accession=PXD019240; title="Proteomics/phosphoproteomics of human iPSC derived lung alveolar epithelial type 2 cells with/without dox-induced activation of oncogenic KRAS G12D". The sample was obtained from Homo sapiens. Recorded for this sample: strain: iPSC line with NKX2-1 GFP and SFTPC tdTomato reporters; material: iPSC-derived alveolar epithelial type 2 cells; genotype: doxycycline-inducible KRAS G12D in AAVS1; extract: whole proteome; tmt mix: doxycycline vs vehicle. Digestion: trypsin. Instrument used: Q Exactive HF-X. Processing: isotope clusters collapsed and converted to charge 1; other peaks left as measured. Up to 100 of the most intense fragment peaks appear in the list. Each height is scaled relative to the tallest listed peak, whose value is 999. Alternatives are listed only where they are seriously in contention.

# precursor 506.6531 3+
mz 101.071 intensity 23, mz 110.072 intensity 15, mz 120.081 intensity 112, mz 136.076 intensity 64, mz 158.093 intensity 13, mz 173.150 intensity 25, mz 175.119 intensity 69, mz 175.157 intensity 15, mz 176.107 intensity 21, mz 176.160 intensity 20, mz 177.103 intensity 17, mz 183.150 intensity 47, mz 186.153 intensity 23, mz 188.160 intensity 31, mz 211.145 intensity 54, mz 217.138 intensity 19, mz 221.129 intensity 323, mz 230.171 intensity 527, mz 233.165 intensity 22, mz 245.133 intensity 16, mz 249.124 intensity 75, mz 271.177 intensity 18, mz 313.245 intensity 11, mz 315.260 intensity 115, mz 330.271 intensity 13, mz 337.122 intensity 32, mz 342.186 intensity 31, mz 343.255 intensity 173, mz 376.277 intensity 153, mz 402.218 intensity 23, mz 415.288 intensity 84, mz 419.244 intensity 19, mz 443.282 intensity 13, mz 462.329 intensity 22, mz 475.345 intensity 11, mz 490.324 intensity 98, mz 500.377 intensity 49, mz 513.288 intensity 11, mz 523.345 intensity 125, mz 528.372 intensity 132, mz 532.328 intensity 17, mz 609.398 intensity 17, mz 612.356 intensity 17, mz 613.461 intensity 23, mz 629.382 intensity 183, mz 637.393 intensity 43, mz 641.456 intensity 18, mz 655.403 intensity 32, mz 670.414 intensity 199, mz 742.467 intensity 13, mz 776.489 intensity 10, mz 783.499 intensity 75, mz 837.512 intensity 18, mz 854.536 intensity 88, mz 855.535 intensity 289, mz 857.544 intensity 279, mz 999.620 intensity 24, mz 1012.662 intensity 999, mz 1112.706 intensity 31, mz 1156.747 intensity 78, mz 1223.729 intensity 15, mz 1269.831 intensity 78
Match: TFIGK(+229.16)IPIMLR
Probability correct: 98%
Theoretical neutral mass: 1516.9366 Da | Error: +0.6 ppm | Matched intensity: 34% | Cleavages seen: 7 of 10 | From protein: DNA-directed RNA polymerase II subunit RPB2 (POLR2B, P30876) | Protein positions: 147-157 | Order not shown by the fragments: T1-F2, G4-K5, M9-L10
Peak annotations:
tag ion 230.171
a2 221.129
y5 629.382
IGK(+229.16) internal 528.372
imm. F 120.081
y9 1269.831
y8 1156.747
b2 249.124
y1 175.119
PIM internal 342.186
y3-NH3 402.218
y3 419.244
y2-NH3 271.177
IGK(+229.16)I internal 641.456
y5-NH3 612.356
y4 532.328
y6 742.467
y1-NH3 158.093
b5 776.489